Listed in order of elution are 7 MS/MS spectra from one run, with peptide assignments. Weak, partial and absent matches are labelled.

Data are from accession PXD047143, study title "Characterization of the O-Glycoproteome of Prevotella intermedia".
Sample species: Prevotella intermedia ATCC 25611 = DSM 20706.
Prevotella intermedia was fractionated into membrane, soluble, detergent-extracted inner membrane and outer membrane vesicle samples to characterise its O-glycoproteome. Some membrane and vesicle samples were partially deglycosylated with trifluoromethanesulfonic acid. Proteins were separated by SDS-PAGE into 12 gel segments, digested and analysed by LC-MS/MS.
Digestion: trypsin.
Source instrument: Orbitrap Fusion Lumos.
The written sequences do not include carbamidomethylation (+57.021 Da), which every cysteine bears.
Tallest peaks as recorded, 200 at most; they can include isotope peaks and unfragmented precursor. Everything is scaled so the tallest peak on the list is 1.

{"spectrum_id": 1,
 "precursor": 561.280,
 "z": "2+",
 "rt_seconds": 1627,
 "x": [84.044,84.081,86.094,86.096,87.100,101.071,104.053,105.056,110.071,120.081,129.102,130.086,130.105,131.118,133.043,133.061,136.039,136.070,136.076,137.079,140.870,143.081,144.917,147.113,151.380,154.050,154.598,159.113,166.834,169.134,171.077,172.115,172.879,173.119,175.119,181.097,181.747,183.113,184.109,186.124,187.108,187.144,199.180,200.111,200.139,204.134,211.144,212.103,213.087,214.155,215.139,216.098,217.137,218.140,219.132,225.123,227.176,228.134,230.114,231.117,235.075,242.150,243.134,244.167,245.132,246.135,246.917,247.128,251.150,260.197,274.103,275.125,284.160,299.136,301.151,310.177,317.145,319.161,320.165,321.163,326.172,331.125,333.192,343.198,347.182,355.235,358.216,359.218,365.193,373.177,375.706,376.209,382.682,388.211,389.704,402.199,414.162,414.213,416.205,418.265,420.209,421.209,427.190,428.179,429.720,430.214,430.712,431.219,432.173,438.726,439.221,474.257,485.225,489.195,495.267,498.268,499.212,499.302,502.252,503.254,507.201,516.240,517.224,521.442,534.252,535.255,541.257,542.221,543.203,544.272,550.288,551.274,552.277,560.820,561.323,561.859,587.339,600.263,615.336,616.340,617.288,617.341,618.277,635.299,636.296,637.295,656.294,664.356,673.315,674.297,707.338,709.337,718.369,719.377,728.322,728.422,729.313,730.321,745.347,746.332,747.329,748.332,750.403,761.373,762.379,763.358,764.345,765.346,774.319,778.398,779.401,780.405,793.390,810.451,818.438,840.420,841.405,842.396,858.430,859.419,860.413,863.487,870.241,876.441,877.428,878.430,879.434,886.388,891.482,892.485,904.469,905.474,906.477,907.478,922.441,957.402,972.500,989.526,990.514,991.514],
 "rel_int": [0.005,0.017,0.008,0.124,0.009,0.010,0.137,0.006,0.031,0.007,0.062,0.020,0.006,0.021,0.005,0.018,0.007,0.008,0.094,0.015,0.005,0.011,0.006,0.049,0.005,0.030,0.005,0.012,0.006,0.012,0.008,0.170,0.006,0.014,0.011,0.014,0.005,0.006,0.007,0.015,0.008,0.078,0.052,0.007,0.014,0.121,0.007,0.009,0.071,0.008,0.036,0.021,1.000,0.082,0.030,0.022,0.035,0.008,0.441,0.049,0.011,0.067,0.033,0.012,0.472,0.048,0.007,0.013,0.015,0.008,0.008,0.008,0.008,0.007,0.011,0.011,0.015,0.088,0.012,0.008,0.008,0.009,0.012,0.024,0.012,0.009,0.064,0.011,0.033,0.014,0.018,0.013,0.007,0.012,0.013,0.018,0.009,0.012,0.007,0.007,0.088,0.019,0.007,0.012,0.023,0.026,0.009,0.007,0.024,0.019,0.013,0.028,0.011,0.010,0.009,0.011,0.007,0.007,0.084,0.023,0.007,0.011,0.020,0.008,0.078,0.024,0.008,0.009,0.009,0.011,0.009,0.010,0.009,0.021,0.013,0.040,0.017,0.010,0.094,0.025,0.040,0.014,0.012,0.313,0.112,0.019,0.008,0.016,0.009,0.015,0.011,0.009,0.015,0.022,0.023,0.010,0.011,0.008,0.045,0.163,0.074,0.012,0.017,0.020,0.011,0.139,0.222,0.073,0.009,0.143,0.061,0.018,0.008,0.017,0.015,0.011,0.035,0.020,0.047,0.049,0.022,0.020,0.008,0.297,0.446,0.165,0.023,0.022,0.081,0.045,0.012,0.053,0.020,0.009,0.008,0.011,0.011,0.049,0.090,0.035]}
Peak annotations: y1 147.113, y2 204.134, y3 319.161, y4 420.209, y5 534.252, y6 635.299, y7 763.358, y8 876.441, y8^2 438.726, y9 989.526, y9^2 495.267, b2 245.132, b3 358.216, y1-18 129.102, y1-17 130.086, y2-18 186.124, y2-17 187.108, y3-18 301.151, y4-18 402.199, y5-18 516.240, y5-17 517.224, y6-18 617.288, y6-17 618.277, y7-18 745.347, y7-17 746.332, y7-18^2 373.177, y8-18 858.430, y8-17 859.419, y8-18^2 429.720, y8-17^2 430.214, y9-17 972.500, a2 217.137, internal LL-28 199.180, internal QT-18 212.103, internal LQ-28 214.155, internal TN 216.098, internal LL 227.176, internal QT 230.114, internal LQ 242.150, internal TDG 274.103, internal TNT-18 299.136, internal TNT 317.145, internal NTD 331.125, internal LQT 343.198, internal LLQ 355.235, internal TNTD 432.173, imm. Q-17 84.044, imm. K-17 84.081, imm. L/I 86.096, imm. Q 101.071, imm. M 104.053, imm. L/I iso1 87.100, imm. M iso1 105.056, y1-18 iso1 130.105, a2 iso1 218.140, internal QT iso1 231.117, b2 iso1 246.135, y3 iso1 320.165, b3 iso1 359.218, y4 iso1 421.209, y8-17^2 iso1 430.712, y5 iso1 535.255, y7-17 iso1 747.329, y7-17 iso2 748.332
Peptide matches:
* MLLQTNTDGK with an M+1 precursor 0.75
* MLLQ[Deamidated]TNTDGK 0.15
A deamidated peptide is hard to tell from a heavier isotope of the unmodified one.

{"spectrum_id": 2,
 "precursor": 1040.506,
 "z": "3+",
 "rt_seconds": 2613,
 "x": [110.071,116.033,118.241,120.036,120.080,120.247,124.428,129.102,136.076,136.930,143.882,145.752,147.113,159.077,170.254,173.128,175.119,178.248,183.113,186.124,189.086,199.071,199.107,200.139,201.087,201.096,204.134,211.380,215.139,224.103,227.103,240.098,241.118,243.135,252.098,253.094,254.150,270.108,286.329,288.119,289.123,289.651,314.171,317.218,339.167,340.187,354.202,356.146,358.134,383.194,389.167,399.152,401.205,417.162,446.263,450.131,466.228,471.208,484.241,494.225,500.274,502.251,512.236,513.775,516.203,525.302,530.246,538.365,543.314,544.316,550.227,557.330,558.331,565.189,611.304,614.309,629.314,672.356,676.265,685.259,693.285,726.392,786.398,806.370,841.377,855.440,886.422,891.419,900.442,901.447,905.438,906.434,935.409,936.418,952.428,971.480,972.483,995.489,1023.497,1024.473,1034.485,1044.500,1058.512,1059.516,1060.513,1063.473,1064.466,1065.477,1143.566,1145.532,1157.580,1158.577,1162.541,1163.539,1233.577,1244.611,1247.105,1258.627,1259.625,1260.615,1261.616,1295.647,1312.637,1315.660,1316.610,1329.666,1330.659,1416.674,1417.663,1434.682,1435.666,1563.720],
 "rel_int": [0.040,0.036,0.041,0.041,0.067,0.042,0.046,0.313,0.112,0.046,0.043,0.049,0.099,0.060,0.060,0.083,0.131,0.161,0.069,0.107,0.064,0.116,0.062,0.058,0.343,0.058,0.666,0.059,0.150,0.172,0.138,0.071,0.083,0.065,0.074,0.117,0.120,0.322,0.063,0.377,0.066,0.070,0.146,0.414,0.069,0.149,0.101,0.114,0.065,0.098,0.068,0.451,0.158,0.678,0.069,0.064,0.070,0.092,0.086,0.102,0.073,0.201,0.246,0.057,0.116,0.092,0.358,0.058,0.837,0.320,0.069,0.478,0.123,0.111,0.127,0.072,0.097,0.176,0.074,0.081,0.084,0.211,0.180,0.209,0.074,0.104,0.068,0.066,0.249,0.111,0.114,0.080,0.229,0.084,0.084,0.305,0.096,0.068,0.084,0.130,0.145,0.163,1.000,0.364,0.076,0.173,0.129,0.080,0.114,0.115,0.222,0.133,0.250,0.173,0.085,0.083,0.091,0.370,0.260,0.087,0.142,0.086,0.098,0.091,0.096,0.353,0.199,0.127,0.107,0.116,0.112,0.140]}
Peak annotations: nothing assigned
Peptide matches: no peptide assigned

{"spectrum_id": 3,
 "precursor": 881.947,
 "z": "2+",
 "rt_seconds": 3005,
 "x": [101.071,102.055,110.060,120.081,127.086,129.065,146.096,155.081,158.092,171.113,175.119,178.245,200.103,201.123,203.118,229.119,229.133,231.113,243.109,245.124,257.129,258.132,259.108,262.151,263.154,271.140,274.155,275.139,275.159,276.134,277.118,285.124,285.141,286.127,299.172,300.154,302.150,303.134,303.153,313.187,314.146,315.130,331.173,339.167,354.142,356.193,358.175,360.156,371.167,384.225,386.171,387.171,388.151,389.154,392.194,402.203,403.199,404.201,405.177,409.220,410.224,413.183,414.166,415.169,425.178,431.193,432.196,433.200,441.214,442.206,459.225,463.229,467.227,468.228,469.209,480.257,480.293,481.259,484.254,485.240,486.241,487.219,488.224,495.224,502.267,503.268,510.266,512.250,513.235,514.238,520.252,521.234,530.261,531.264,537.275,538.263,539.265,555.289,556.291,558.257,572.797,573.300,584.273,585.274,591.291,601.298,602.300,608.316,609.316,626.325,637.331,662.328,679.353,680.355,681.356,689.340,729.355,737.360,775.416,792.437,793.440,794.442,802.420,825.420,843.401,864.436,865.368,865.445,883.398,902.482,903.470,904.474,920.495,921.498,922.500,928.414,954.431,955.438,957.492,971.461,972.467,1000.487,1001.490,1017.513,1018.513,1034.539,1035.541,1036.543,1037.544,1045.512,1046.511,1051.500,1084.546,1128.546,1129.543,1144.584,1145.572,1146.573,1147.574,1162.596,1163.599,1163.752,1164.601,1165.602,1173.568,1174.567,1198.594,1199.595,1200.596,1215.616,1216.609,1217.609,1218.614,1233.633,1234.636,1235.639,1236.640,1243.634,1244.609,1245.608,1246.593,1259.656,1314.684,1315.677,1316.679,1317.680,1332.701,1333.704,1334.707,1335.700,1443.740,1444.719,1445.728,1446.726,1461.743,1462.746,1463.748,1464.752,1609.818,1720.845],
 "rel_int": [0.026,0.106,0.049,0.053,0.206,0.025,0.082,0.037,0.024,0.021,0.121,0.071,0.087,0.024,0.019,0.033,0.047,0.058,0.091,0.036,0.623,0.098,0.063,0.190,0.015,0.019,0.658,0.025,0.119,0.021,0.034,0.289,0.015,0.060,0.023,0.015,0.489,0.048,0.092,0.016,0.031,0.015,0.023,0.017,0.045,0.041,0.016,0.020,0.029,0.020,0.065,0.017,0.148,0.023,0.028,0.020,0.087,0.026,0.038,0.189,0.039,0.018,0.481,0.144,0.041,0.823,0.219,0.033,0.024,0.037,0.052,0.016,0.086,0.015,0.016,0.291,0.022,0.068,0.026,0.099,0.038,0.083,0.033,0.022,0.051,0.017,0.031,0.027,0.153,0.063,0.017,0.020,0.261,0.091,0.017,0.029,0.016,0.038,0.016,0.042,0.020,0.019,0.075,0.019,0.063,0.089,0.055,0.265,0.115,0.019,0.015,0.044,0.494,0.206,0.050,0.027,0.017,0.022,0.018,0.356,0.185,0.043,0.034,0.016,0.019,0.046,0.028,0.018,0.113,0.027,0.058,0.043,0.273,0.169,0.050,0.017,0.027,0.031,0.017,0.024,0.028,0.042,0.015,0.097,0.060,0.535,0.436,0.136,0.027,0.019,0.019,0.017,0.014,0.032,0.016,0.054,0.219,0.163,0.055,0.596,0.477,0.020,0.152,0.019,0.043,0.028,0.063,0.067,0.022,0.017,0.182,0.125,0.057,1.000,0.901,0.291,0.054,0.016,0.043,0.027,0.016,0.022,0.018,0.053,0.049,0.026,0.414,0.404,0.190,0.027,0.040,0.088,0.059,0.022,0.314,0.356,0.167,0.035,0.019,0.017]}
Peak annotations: y1 175.119, y2 262.151, y3 409.220, y4 480.257, y5 608.316, y6 679.353, y7 792.437, y8 920.495, y9 1034.539, y10 1162.596, y11 1233.633, y12 1332.701, y13 1461.743, b1 155.081, b2 302.150, b3 431.193, b4 530.261, b5 601.298, b6 729.355, b7 843.401, b8 971.461, b9 1084.546, y1-17 158.092, y2-17 245.124, y3-17 392.194, y4-17 463.229, y5-17 591.291, y6-17 662.328, y7-17 775.416, y8-18 902.482, y8-17 903.470, y9-17 1017.513, y10-18 1144.584, y10-17 1145.572, y10-18^2 572.797, y11-18 1215.616, y11-17 1216.609, y12-18 1314.684, y12-17 1315.677, y13-18 1443.740, y13-17 1444.719, b2-17 285.124, b3-18 413.183, b3-17 414.166, b4-18 512.250, b4-17 513.235, b5-17 584.273, b8-17 954.431, a1 127.086, a2 274.155, a3 403.199, a4 502.267, a5 573.300, internal VA 171.113, internal AQ 200.103, internal EV-28 201.123, internal EV 229.119, internal QN 243.109, internal FE-18 259.108, internal AQA 271.140, internal FE 277.118, internal VAQ 299.172, internal EVA 300.154, internal QLA 313.187, internal AQN 314.146, internal NQL 356.193, internal QNQ 371.167, internal LAQA 384.225, internal AQNQ 442.206, internal QNQL 484.254, imm. Q 101.071, imm. E 102.055, imm. F 120.081, y2 iso1 263.154, a2 iso1 275.159, b2-17 iso1 286.127, b2 iso1 303.153, a3 iso1 404.201, y3 iso1 410.224, b3-17 iso1 415.169, b3 iso1 432.196, b3 iso2 433.200, y4 iso1 481.259, a4 iso1 503.268, b4-17 iso1 514.238, b4 iso1 531.264, b5-17 iso1 585.274, b5 iso1 602.300, y5 iso1 609.316, y6 iso1 680.355, y6 iso2 681.356, y7 iso1 793.440, y7 iso2 794.442, y8-17 iso1 904.474, y8 iso1 921.498, y8 iso2 922.500, b8-17 iso1 955.438, b8 iso1 972.467, y9-17 iso1 1018.513, y9 iso1 1035.541, y9 iso2 1036.543, y9 iso3 1037.544, y10-17 iso1 1146.573, y10-17 iso2 1147.574, y10 iso1 1163.599, y10 iso2 1164.601, y10 iso3 1165.602, y11-17 iso1 1217.609, y11-17 iso2 1218.614, y11 iso1 1234.636, y11 iso2 1235.639, y11 iso3 1236.640, y12-17 iso1 1316.679, y12-17 iso2 1317.680, y12 iso1 1333.704, y12 iso2 1334.707, y12 iso3 1335.700, y13-17 iso1 1445.728, y13-17 iso2 1446.726, y13 iso1 1462.746, y13 iso2 1463.748, y13 iso3 1464.752
Peptide matches:
* [Delta:H(2)C(2)]-QFEVAQNQLAQAFSR 0.85
PTMs: an acetaldehyde adduct on the N-terminus; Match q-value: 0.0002

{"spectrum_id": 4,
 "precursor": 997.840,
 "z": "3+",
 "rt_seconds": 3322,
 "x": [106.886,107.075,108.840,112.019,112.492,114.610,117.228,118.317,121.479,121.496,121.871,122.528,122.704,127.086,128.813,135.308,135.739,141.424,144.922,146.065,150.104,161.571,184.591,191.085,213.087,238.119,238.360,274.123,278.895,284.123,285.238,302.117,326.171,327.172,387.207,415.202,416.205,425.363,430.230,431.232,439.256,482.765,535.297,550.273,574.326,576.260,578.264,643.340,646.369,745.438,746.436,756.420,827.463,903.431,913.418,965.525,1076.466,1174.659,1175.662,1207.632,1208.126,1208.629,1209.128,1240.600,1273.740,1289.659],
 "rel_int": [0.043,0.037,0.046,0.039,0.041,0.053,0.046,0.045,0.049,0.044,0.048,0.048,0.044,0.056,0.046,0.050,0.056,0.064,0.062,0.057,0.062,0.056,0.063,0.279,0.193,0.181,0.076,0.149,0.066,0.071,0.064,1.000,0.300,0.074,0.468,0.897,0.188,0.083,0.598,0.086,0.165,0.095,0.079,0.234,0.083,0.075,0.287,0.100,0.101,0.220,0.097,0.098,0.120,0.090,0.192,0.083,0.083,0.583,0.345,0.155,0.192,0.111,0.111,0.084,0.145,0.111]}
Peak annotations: y4 430.230, y6 643.340, y7 756.420, y8 827.463, y9^2 482.765, y11 1174.659, y12 1273.740, y22^2 1207.632, b2 302.117, b3 415.202, b4 578.264, b7 903.431, b2-64 238.119, a1 146.065, a2 274.123, a3 387.207, a4 550.273, internal PD 213.087, internal PAD 284.123, internal PDI 326.171, internal PDIL 439.256, internal PIHAIN 646.369, internal PDI iso1 327.172, b3 iso1 416.205, y4 iso1 431.232, y11 iso1 1175.662, y22^2 iso1 1208.126, y22^2 iso2 1208.629, y22^2 iso3 1209.128
Peptide matches:
* [Delta:H(2)C(2)]-M[Oxidation]QLYPDILTEEDVEVPIHAINVPADK 0.40

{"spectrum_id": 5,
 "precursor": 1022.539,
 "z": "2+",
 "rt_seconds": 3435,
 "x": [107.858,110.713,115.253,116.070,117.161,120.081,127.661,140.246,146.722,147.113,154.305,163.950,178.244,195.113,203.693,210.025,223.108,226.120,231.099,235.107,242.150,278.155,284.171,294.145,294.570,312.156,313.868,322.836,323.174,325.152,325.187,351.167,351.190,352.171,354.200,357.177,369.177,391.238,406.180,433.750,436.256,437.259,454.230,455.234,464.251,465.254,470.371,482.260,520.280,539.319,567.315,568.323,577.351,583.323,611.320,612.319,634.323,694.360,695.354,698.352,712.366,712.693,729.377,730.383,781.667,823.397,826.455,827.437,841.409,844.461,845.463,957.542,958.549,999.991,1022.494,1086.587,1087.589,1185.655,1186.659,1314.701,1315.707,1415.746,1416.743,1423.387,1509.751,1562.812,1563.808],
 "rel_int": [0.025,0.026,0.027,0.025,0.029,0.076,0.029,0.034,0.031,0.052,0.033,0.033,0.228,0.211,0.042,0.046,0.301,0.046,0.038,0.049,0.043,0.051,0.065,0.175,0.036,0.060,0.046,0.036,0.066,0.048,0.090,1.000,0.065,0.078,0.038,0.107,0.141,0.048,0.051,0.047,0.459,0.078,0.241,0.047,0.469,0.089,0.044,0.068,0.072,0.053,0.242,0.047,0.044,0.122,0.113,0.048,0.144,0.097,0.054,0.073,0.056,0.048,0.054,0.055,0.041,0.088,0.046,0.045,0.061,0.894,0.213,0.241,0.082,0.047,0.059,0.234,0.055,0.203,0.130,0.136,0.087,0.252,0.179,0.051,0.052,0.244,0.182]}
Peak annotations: y1 147.113, y2 278.155, y3 391.238, y4 520.280, y5 634.323, y7 844.461, y8 957.542, y9 1086.587, y10 1185.655, y11 1314.701, y12 1415.746, y13 1562.812, b3 312.156, b4 369.177, b5 482.260, b7 730.383, y7-18 826.455, y7-17 827.437, b2-18 223.108, b3-18 294.145, b4-18 351.167, b5-18 464.251, b6-18 611.320, b7-18 712.366, b8-18 841.409, a1 116.070, internal PAG 226.120, internal TE 231.099, internal AGL 242.150, internal PIN 325.187, internal INE 357.177, internal PINE 454.230, internal PINEI 567.315, internal PINEIM 698.352, imm. F 120.081, b4-18 iso1 352.171, internal PINE iso1 455.234, b5-18 iso1 465.254, internal PINEI iso1 568.323, b6-18 iso1 612.319, y7 iso1 845.463, y8 iso1 958.549, y9 iso1 1087.589, y10 iso1 1186.659, y11 iso1 1315.707, y12 iso1 1416.743, y13 iso1 1563.808
Peptide matches:
* [Acetyl]-TPAGLFTEVELPINEIMK 0.80

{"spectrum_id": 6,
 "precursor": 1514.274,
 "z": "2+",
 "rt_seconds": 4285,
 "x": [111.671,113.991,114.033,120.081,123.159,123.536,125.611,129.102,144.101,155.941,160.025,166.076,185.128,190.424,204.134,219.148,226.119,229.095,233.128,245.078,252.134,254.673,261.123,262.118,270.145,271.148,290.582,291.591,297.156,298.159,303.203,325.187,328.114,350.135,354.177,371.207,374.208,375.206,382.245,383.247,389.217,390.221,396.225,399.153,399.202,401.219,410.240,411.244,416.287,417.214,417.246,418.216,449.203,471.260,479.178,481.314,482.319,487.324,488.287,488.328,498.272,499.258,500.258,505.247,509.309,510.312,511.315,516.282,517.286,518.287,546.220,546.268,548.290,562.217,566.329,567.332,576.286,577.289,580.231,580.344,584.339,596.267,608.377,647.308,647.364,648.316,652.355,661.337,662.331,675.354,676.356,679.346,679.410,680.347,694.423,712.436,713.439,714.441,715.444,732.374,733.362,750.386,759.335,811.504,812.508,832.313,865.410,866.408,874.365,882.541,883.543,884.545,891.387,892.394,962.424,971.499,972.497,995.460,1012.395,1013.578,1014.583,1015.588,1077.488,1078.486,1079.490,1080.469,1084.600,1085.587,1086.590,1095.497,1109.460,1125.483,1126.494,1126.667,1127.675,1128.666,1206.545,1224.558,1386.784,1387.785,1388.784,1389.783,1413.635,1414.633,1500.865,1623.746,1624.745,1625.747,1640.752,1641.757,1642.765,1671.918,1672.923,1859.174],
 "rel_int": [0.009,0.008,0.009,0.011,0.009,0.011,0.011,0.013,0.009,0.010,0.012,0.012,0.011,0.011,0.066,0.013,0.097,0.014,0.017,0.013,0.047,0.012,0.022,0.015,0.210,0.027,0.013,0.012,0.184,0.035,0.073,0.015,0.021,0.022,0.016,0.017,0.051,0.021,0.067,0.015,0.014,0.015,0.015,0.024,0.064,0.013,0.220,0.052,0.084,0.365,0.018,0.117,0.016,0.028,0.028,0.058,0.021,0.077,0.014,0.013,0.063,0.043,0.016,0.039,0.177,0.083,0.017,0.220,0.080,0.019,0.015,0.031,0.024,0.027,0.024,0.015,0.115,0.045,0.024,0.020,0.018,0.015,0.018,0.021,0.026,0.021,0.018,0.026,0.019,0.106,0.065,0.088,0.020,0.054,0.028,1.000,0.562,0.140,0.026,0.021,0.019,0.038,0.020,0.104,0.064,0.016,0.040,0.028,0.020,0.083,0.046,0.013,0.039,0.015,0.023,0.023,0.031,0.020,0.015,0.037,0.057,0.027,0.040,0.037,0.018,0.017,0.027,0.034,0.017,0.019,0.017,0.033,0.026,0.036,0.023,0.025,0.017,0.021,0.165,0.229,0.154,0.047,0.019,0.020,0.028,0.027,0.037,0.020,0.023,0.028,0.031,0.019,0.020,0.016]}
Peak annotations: nothing assigned
Peptide matches: none found

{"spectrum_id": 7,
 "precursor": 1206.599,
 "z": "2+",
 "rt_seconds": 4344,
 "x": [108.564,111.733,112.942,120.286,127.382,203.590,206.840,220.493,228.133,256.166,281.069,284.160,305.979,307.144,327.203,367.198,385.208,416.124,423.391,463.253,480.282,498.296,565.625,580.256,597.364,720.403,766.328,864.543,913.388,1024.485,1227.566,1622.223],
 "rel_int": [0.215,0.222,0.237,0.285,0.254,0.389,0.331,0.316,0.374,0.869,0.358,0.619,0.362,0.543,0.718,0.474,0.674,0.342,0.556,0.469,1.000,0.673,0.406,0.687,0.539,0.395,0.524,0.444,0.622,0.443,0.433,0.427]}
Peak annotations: y2 307.144, y4 580.256, y6 766.328, y7 913.388, b2 284.160, b3 385.208, b4 498.296, b5 597.364, b3-18 367.198, b4-18 480.282, a2 256.166, internal NVL 327.203
Peptide matches:
* [Acetyl]-QITLVVYNNVLEAFADCICK 0.40